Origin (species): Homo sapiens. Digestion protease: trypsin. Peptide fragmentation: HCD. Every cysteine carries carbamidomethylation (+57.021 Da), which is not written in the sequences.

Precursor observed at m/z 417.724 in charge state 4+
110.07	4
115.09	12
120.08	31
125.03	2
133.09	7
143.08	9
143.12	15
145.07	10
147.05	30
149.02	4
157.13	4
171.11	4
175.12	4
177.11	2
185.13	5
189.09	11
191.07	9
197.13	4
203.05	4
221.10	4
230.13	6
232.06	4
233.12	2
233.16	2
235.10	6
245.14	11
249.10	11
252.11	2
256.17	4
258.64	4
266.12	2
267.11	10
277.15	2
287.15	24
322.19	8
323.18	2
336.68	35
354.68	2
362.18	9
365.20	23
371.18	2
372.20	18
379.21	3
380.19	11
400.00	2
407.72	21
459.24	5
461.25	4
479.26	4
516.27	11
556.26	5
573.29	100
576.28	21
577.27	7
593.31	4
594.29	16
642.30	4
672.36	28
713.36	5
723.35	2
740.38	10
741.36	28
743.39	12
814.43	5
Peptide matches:
1. Q(deam)HLVDFLAAVGGHFR, 0.90
Chemical formula: C77H114N22O20 | Matched intensity: 75% | Protein: Tyrosine--tRNA ligase, mitochondrial (YARS2, Q9Y2Z4) | Position in protein: 180-194 | Stretches of unproven order: Q1-H2
Marked peaks:
- 175.12: y1
- 322.19: y2
- 459.24: y3
- 230.13: y3++
- 516.27: y4
- 258.64: y4++
- 573.29: y5
- 287.15: y5++
- 672.36: y6
- 336.68: y6++
- 743.39: y7
- 372.20: y7++
- 814.43: y8
- 407.72: y8++
- 267.11: b2
- 380.19: b3
- 479.26: b4
- 594.29: b5
- 741.36: b6
- 371.18: b6++
- 556.26: y5-NH3
- 249.10: b2-H2O
- 362.18: b3-H2O
- 461.25: b4-H2O
- 576.28: b5-H2O
- 723.35: b6-H2O
- 713.36: a6
- 115.09: internal AA-CO
- 143.08: internal AA
- 143.12: internal AV-CO
- 157.13: internal LA-CO
- 171.11: internal AV
- 185.13: internal LA
- 252.11: internal GGH
- 256.17: internal LAA
- 110.07: imm. H
- 120.08: imm. F